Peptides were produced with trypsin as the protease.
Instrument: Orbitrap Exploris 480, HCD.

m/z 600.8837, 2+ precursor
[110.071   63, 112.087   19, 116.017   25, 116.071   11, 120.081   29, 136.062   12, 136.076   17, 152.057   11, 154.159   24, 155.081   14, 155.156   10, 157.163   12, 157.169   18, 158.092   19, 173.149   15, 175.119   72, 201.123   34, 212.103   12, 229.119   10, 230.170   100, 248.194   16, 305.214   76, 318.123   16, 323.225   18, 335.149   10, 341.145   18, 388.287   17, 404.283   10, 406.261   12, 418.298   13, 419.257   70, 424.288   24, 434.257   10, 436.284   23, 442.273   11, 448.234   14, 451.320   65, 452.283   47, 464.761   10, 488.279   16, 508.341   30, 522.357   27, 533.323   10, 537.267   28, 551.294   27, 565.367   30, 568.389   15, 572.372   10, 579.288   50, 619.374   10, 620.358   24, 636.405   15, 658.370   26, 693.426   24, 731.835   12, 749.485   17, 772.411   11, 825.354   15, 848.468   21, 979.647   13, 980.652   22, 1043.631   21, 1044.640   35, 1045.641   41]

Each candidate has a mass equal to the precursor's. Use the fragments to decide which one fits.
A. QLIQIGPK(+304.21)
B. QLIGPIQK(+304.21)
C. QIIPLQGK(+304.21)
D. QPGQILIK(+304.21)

Choice C (QIIPLQGK(+304.21)). Matched ions (b and y): 1 for A, 1 for B, 7 for C and 1 for D.

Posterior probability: 0.95
Labelled peaks: 451.320: y1+; 508.341: y2+; 636.405: y3+; 749.485: y4+; 452.283: b4+; 565.367: b5+; 693.426: b6+; 619.374: y3-NH3+; 305.214: intact tag